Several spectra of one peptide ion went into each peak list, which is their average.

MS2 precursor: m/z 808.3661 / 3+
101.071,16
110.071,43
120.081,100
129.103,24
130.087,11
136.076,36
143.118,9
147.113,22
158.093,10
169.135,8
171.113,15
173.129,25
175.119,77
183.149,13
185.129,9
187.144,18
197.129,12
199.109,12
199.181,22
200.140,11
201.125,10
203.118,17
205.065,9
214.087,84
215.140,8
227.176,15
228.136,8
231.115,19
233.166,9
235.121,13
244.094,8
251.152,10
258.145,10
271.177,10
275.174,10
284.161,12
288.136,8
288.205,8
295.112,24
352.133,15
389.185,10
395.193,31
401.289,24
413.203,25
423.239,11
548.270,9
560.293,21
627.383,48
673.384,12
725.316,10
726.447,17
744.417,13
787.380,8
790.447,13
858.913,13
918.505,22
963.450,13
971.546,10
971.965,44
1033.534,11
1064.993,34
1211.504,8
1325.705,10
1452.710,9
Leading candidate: FM[Oxidation]GEPEFTIDNADQYPEILR with a sodium ion in place of a proton (+21.982 Da) (unlocalised) (confident)
Protein: Glycine--tRNA ligase beta subunit (glyS, P00961)
Species: Escherichia coli
Assignments:
101.071,16 <imm(Q)>
110.071,43 <unassigned>
120.081,100 <imm(F)>
129.103,24 <unassigned>
130.087,11 <unassigned>
136.076,36 <imm(Y)>
143.118,9 <unassigned>
147.113,22 <unassigned>
158.093,10 <y1-NH3>
169.135,8 <unassigned>
171.113,15 <unassigned>
173.129,25 <unassigned>
175.119,77 <y1>
183.149,13 <unassigned>
185.129,9 <unassigned>
187.144,18 <unassigned>
197.129,12 <unassigned>
199.109,12 <unassigned>
199.181,22 <unassigned>
200.140,11 <unassigned>
201.125,10 <unassigned>
203.118,17 <unassigned>
205.065,9 <unassigned>
214.087,84 <unassigned>
215.140,8 <unassigned>
227.176,15 <unassigned>
228.136,8 <unassigned>
231.115,19 <b2-CH4SO>
233.166,9 <unassigned>
235.121,13 <unassigned>
244.094,8 <unassigned>
251.152,10 <unassigned>
258.145,10 <unassigned>
271.177,10 <y2-NH3>
275.174,10 <unassigned>
284.161,12 <unassigned>
288.136,8 <b3-CH4SO>
288.205,8 <y2>
295.112,24 <b2>
352.133,15 <b3>
389.185,10 <QYP internal>
395.193,31 <unassigned>
401.289,24 <y3>
413.203,25 <unassigned>
423.239,11 <unassigned>
548.270,9 <unassigned>
560.293,21 <unassigned>
627.383,48 <y5>
673.384,12 <unassigned>
725.316,10 <PE[Cation:Na]FTID internal>
726.447,17 <unassigned>
744.417,13 <unassigned>
787.380,8 <unassigned>
790.447,13 <y6>
858.913,13 <unassigned>
918.505,22 <y7>
963.450,13 <y16-NH3 2+>
971.546,10 <unassigned>
971.965,44 <y16 2+>
1033.534,11 <y8>
1064.993,34 <y18 2+>
1211.504,8 <unassigned>
1325.705,10 <unassigned>
1452.710,9 <unassigned>

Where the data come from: The origin of the sample is Escherichia coli. MS/MS fragmentation: HCD.